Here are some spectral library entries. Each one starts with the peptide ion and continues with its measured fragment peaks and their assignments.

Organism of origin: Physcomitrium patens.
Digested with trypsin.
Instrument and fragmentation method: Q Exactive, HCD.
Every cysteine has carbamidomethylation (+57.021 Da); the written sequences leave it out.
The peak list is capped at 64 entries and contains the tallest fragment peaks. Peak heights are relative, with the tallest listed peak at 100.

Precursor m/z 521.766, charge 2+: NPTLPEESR
120.081 14
129.066 6
129.102 27
131.060 10
131.096 11
136.076 59
147.113 19
149.106 7
157.076 17
173.107 10
175.119 10 y1
177.078 10
179.107 9
181.096 11
185.071 14
185.143 13
186.124 8
187.144 8
203.094 20
212.103 17 b2
231.149 13
251.102 14
260.198 10
262.118 10
270.158 9
277.129 8
279.095 9
288.171 7
294.181 19
295.140 21 b3-18
309.149 30 y5^2+
313.151 10 b3
381.219 9
391.195 11 y3
420.708 29
464.737 12 y8^2+
466.723 7
585.271 8
607.165 8
610.998 7
617.289 100 y5
624.276 13
625.280 17
730.368 18 y6
742.356 11
743.357 13
781.389 7
831.419 12 y7
837.390 9
839.398 19
840.418 34
841.403 35
Reliability: probable

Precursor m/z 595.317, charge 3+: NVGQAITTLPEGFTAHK
101.072 5 Imm-Q
110.071 8 Imm-H
111.421 4
120.081 15 Imm-F
127.087 10
129.103 9 y1-18
130.086 11 y1-17
135.913 4
136.076 10
141.102 21
147.113 12 y1
151.681 5
168.878 4
169.097 20
171.076 8
186.088 25 internal GQ
186.124 100 a2
187.144 16
189.087 5
199.107 8
209.103 6 internal AH
214.118 40 b2
217.082 33
233.090 7
257.123 30 internal GQA
261.153 5
271.139 6 b3
281.127 10
284.124 6 internal PEG
284.171 8 y2
288.118 6
298.174 10
369.215 6
381.152 7
434.720 7 y8-18^2+
443.724 38 y8^2+
452.269 25
481.214 5
488.294 6
554.282 5
579.360 6
657.864 5
660.344 14 y6
740.327 8
750.403 6
789.394 7 y7
806.474 11
868.436 7 y8-18
886.443 86 y8
903.525 21
999.523 7 y9
1100.571 7 y10
1101.574 11
1201.615 21 y11
1816.338 7
Reliability: secure

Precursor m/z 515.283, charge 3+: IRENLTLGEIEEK
102.055 17 Imm-E
103.052 11
121.077 12
129.102 21 y1-18
137.072 8
143.118 14 internal LG-28
145.112 29
147.113 16 y1
159.091 8
171.113 14 internal LG
173.092 8
173.106 14
173.128 10
175.107 16
179.107 9
185.091 11
187.071 15 internal GE
187.144 20 internal LT-28
191.102 55
197.130 11 internal LT-18
203.102 21 y3^2+
215.139 12 internal LT
217.133 30
223.108 11
243.134 16 internal EI
245.127 16
253.166 8 b2-17
256.128 20
258.145 20 y2-18
276.155 24 y2
285.155 10
299.686 26
300.155 15 internal LGE
326.171 11
341.205 12
346.687 9
355.205 15 b6-18^2+
355.700 12
364.207 24 b6^2+
387.187 19 y3-18
391.197 19
397.746 14
405.198 15 y3
409.209 53
445.152 10
480.245 36
509.611 9 precursor-17^3+
513.277 52 b4
518.281 29 y4
556.242 20
557.243 25
598.365 25 a5
626.363 42 b5
683.386 24
704.348 100 y6
709.403 47 b6-18
710.392 9
727.410 41 b6
757.314 17
786.343 10
817.429 46 y7
856.384 12
857.379 14
918.467 14
Reliability: secure